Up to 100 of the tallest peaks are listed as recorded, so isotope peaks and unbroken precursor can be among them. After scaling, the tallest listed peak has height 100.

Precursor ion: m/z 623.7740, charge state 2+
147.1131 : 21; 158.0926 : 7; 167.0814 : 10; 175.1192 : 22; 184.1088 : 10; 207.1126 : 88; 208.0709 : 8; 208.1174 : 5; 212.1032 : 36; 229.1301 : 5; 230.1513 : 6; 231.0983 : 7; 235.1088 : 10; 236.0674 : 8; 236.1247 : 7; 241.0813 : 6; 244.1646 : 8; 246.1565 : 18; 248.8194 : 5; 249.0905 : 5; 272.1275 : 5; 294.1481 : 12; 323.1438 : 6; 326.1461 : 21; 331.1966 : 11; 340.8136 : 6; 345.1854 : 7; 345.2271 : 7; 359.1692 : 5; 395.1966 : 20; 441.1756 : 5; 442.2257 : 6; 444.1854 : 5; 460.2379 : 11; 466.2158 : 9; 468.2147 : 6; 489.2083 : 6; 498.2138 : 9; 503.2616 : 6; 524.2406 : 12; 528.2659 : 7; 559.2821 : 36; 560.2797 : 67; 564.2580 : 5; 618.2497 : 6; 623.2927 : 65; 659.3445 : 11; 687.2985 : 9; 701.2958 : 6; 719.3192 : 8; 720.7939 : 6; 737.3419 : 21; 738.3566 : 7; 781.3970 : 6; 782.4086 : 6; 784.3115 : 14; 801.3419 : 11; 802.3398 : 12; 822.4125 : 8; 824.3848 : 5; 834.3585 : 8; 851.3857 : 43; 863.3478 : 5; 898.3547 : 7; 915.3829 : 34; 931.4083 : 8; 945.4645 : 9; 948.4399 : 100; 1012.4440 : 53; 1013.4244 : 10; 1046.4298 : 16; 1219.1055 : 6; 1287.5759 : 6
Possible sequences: {"AYPNNYETM(ox)K": "confident, 99%"}
Molecular formula: C54H79N13O19S; Calculated mass: 1245.5336 Da; Error: -0.1 ppm; Explained intensity: 47%; Backbone bonds with an ion: 8 of 9; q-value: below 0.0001; Protein: RNA polymerase-associated protein CTR9 homolog (CTR9, Q6PD62); Residues: 370-379; Measured neutral mass: 1245.533 Da; Residues the ladder does not order: A1-Y2
Explained peaks: y1 (147.1131), a2 (207.1126), a2 isotope (208.1174), y2-CH4SO (230.1513), b2 (235.1088), y2 (294.1481), int(PNN) (326.1461), y3-CH4SO (331.1966), y3 (395.1966), y4-CH4SO (460.2379), int(YPNN) (489.2083), y8-NH3 2+ (498.2138), y4 (524.2406), int(PNNYE) (618.2497), y5 (687.2985), y6-NH3 (784.3115), y6 (801.3419), y7-CH4SO (851.3857), y7-NH3 (898.3547), y7 (915.3829), y8-CH4SO (948.4399), y8 (1012.4440)

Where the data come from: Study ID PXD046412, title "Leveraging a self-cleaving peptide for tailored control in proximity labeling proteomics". Derived from Homo sapiens. The study tests a T2A self-cleaving peptide and a non-cleavable mutant as matched controls for TurboID proximity labeling, so that the protein of interest is present in both experimental and control setups. It is applied to find interactors of the glucocorticoid receptor and the SARS-CoV-2 nucleocapsid and NSP7 proteins in doxycycline-inducible human cells. Sample details: material: cells; extract: streptavidin pull-down of biotinylated proteins. Enzymatic digestion was performed using trypsin. The data come from Q Exactive HF. Processing: isotope clusters collapsed and converted to charge 1; other peaks left as measured.